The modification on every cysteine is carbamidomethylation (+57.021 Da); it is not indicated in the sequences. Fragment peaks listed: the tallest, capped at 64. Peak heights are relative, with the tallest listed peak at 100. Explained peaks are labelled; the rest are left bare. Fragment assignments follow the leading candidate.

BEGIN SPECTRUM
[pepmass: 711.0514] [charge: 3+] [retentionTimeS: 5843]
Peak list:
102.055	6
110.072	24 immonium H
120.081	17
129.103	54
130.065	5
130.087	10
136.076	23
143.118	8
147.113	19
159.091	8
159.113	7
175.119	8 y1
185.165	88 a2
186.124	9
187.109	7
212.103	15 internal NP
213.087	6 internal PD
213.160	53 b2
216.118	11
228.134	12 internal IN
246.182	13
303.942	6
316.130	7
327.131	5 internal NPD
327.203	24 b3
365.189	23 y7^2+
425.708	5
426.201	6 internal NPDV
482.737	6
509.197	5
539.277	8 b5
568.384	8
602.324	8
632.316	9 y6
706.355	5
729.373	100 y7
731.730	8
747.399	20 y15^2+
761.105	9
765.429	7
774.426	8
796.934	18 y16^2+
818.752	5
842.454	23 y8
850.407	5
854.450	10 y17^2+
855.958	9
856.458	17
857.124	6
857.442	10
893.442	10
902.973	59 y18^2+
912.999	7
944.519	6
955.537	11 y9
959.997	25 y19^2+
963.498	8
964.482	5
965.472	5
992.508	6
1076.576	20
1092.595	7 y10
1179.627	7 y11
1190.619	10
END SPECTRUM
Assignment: VINPDVGSGLSHLLPPAMSAR
Reliability: almost certain
Molecular formula: C93H155N27O28S | Calculated mass: 2130.1256 Da | Share of listed intensity explained: 58% | Bond coverage: 12 of 20 | Protein: Coiled-coil domain-containing protein 22 (Ccdc22, Q9JIG7) | Location: 44-64 | Neutral mass: 2130.132 Da

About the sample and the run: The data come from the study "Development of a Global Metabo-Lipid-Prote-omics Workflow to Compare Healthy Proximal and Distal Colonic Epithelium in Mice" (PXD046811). The sample was prepared from Mus musculus. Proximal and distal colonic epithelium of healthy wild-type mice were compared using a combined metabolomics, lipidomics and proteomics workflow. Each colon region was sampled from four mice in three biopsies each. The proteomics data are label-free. Sample details: genotype: wild type; health: healthy. Digest: trypsin. Precursors were fragmented using HCD; instrument: Q Exactive HF-X.